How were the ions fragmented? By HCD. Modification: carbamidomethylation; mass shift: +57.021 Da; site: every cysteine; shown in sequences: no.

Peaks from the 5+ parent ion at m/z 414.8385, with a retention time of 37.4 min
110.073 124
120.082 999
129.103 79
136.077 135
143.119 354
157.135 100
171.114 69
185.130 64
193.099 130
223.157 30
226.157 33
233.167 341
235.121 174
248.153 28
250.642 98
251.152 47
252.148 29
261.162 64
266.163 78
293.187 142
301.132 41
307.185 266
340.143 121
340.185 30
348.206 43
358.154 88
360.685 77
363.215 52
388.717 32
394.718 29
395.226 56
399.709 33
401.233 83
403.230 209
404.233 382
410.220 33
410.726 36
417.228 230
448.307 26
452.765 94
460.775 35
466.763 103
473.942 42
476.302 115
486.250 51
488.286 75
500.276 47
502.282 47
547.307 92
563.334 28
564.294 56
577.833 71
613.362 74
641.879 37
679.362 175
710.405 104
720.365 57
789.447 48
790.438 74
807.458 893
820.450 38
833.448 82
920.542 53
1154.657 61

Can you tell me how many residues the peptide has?
The peptide is 17 residues long.

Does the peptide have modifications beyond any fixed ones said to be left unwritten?
The answer is no.

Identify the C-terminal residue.
That is lysine (K).

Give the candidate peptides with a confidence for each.
FLAVGYHKPHIPFRYPK, 99%

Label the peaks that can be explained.
110.07 Imm-H | 120.08 Imm-F | 129.10 y1-18 | 136.08 Imm-Y | 143.12 AV-28 internal | 157.14 LA-28 internal | 171.11 AV internal | 185.13 LA internal | 223.16 HI-28 internal | 226.16 y2-18 | 233.17 a2 | 235.12 PH internal | 251.15 HI internal | 261.16 b2 | 266.16 HK internal | 301.13 YH internal | 348.21 PHI internal | 358.15 GYH internal | 363.22 HKP internal | 401.23 PFR internal | 404.23 y6^2 | 417.23 RYP internal | 460.78 y7^2 | 473.94 y11^3 | 476.30 KPHI internal | 486.25 GYHK internal | 488.29 b5 | 500.28 HKPH internal | 547.31 y13^3 | 563.33 y4 | 564.29 PFRY internal | 577.83 y9^2 | 641.88 y10^2 | 710.41 y5 | 790.44 y6-17 | 807.46 y6 | 820.45 y13^2 | 920.54 y7 | 1154.66 y9

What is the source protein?
Iduronate 2-sulfatase (IDS, P22304), residues 220 to 236.

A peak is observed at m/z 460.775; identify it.
The m/z 460.775 peak is y7^2, meaning the last 7 residues (IPFRYPK), charge 2+.

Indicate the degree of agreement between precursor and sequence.
From the calculated m/z, 414.8345, an error of +9.5 ppm follows.